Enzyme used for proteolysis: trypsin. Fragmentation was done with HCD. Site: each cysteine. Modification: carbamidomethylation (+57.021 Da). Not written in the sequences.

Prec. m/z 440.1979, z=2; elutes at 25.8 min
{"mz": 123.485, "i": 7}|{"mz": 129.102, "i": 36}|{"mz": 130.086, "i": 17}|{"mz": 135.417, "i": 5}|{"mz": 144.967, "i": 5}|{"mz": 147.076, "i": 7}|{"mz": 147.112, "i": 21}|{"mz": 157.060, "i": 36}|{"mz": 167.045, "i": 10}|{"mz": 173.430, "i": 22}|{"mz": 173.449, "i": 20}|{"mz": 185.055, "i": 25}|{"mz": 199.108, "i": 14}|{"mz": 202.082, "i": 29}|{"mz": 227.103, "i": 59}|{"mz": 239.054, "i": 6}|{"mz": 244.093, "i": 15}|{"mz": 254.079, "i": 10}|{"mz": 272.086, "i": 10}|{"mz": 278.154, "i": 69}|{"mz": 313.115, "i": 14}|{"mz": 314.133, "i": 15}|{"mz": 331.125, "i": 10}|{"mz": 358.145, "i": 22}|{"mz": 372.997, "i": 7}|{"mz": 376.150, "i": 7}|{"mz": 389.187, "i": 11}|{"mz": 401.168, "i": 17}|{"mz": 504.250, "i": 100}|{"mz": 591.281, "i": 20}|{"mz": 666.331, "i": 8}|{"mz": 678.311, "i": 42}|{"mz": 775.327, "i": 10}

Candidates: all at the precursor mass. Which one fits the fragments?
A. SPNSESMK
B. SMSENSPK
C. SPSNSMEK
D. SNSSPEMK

Candidate D.

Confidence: 0.99
Assignments:
129.102  y1-H2O
130.086  y1-NH3
147.112  y1
185.055  b2-NH3
199.108  int PE-CO
202.082  b2
227.103  int PE
272.086  b3-NH3
278.154  y2
314.133  int SPE
358.145  int PEM
376.150  b4
389.187  y3-H2O
401.168  int SSPE
504.250  y4
591.281  y5
678.311  y6
775.327  y7-NH3